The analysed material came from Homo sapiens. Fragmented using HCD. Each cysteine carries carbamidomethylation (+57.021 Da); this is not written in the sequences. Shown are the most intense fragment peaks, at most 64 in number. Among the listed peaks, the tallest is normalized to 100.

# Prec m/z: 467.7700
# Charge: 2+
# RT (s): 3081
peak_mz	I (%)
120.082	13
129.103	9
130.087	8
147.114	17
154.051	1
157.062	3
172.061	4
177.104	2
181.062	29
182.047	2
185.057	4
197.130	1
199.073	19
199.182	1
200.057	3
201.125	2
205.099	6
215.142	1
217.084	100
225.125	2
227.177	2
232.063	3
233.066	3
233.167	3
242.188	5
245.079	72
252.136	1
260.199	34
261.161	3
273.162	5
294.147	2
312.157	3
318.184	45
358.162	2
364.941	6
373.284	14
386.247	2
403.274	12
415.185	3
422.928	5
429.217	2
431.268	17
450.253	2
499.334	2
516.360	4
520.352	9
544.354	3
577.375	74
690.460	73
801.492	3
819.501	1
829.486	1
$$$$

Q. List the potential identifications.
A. DELGFILK (confidence 99%)

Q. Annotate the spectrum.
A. 147.114 is y(1), 260.199 is y(2), 373.284 is y(3), 520.352 is y(4), 577.375 is y(5), 690.460 is y(6), 819.501 is y(7), 245.079 is b(2), 358.162 is b(3), 415.185 is b(4), 129.103 is y(1)-H2O, 130.087 is y(1)-NH3, 242.188 is y(2)-H2O, 801.492 is y(7)-H2O, 217.084 is a(2), 177.104 is int GF-CO, 199.182 is int IL-CO, 205.099 is int GF, 227.177 is int IL, 233.167 is int FI-CO, 261.161 is int FI, 318.184 is int LGF, 431.268 is int LGFI, 120.082 is immonium F

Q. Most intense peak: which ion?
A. It is a(2) at m/z 217.084: the first 2 residues (DE), charge 1+, minus CO.

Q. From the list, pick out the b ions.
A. b2, b3 and b4.

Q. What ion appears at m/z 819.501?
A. The peak at m/z 819.501 is the ion y(7), which here means the last 7 residues (ELGFILK), charge 1+.

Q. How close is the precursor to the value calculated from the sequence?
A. The theoretical value, m/z 467.7658, yields a relative error of +8.9 ppm.